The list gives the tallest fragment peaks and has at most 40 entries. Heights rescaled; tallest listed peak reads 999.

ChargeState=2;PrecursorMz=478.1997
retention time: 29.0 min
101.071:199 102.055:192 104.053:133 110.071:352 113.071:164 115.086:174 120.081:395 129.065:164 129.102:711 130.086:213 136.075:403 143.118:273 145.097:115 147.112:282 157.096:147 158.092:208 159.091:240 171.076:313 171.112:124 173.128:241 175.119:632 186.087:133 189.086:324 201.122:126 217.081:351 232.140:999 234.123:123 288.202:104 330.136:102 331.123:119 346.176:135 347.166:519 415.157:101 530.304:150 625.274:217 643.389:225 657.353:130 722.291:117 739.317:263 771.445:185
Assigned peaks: imm(M) 104.05 | imm(F) 120.08 | y1-NH3 158.09 | y1 175.12 | a2 189.09 | b2 217.08 | y2 232.14 | y3-NH3 330.14 | b3 331.12 | y3 347.17 | y5 625.27 | y6-NH3 722.29 | y6 739.32
Likeliest peptide: TDNFMN[+0.9840]GR
Match confidence: firm, 99%
Other contenders: n/a
Modified residues: deamidation on N6 | Chemical formula: C38H58N12O15S | Mass error: -1.8 ppm | Bond coverage: 5 of 7 | Stretches of unproven order: T1-D2, F4-M5

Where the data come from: Peptides were produced with trypsin as the protease. The mass spectrometer used for acquisition was Q Exactive HF.